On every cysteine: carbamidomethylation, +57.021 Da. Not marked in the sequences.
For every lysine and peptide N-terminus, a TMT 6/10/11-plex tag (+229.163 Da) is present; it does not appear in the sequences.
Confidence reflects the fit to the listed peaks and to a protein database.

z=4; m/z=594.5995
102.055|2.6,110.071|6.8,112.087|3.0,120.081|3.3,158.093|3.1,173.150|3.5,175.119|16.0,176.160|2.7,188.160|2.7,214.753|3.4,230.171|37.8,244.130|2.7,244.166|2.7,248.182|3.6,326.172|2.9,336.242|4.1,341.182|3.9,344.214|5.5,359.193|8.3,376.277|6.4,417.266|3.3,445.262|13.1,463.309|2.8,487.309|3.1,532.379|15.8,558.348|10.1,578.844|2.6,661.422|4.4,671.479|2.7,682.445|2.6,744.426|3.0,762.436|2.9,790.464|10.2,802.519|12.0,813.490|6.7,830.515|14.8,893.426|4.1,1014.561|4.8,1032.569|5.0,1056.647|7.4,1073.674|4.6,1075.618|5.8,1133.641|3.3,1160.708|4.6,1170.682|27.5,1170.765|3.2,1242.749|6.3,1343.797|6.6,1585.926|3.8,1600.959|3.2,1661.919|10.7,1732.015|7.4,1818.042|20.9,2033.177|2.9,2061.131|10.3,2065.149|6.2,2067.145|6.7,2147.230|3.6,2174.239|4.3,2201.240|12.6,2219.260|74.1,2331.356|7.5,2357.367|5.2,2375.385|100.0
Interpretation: NTLPTKETIEQ[+0.9840]EKR (secure)
Calculated mass: 2374.3676 Da | Precursor error: +0.5 ppm | Explained intensity: 44% | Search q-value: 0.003 | Protein: Thymosin beta-10 (TMSB10, P63313) | Protein positions: 27-40 | Species: Homo sapiens | Order not fixed by the main ion series: P4-E7, I9-E10
Interpreted peaks: 2375.385: precursor+, 230.171: tag ion, 1818.042: y11+, 175.119: y1+, 532.379: y2+, 445.262: b2+, 790.464: y4+, 558.348: b3+, 1343.797: b8+, 1242.749: b7+, 344.214: b1+, 661.422: y3+, 1585.926: b10+, 1133.641: y7+, 417.266: a2+, 158.093: y1-NH3+, 112.087: imm(R-NH3), 102.055: imm(E)

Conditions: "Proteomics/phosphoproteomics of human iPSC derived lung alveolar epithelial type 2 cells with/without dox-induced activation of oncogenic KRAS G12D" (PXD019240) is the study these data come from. Species: Homo sapiens. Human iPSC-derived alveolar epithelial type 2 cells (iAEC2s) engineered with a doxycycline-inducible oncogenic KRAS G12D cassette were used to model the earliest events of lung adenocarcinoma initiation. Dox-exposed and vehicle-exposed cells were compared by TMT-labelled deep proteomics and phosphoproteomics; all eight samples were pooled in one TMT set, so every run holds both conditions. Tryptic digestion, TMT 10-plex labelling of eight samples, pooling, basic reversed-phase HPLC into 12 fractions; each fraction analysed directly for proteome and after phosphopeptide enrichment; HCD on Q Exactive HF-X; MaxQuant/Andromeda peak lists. Recorded for this sample: strain: iPSC line with NKX2-1 GFP and SFTPC tdTomato reporters; material: iPSC-derived alveolar epithelial type 2 cells; genotype: doxycycline-inducible KRAS G12D in AAVS1; extract: whole proteome; tmt mix: doxycycline vs vehicle. Proteolytic enzyme: trypsin. The instrument was Q Exactive HF-X. Processing: isotope clusters collapsed and converted to charge 1; other peaks left as measured.